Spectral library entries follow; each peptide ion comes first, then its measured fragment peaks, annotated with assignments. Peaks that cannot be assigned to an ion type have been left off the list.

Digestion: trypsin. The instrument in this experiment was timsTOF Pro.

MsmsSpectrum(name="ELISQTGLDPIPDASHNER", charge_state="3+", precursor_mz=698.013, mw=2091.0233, mz_array=np.array([230.111, 243.131, 321.652, 338.206, 356.217, 374.166, 418.198, 442.264, 555.258, 559.272, 617.305, 642.296, 654.353, 712.357, 713.334, 828.364, 925.409, 939.472, 1038.479, 1118.526, 1135.548, 1250.576, 1420.685, 1521.730, 1649.777, 1718.800, 1736.817]), intensity_array=np.array([16, 29, 22, 22, 26, 16, 43, 17, 35, 47, 17, 109, 27, 45, 192, 69, 999, 62, 17, 37, 254, 128, 55, 91, 48, 46, 77]), annotation=["int. QT", "b2", "y5(2+)", "b3-H2O", "b3", "int. SQTG", "y3", "int. LISQ", "y4", "y10-H2O(2+)", "y17(3+)", "y5", "b6-H2O", "b7-NH3", "y6", "y7", "y8", "b9-H2O", "y9", "y10-NH3", "y10", "y11", "y13", "y14", "y15", "y16-H2O", "y16"])
Confidence: secure

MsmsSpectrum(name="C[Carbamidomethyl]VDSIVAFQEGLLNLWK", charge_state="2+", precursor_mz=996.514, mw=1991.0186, mz_array=np.array([333.187, 462.163, 547.253, 557.236, 560.313, 575.249, 673.397, 674.318, 717.359, 745.351, 786.493, 843.506, 892.417, 972.544, 987.503, 1002.477, 1100.603, 1247.676, 1248.669, 1318.707, 1417.786, 1992.004]), intensity_array=np.array([224, 258, 275, 552, 204, 241, 152, 264, 59, 248, 78, 250, 179, 288, 163, 45, 166, 93, 109, 421, 187, 999]), annotation=["y2", "b4", "a5", "b5-H2O", "y4", "b5", "y5", "b6", "a7", "b7", "y6", "y7", "b8", "y8", "p-H2O(2+)", "b9-H2O", "y9", "y10", "y10 isotope", "y11", "y12", "p"])
Confidence: secure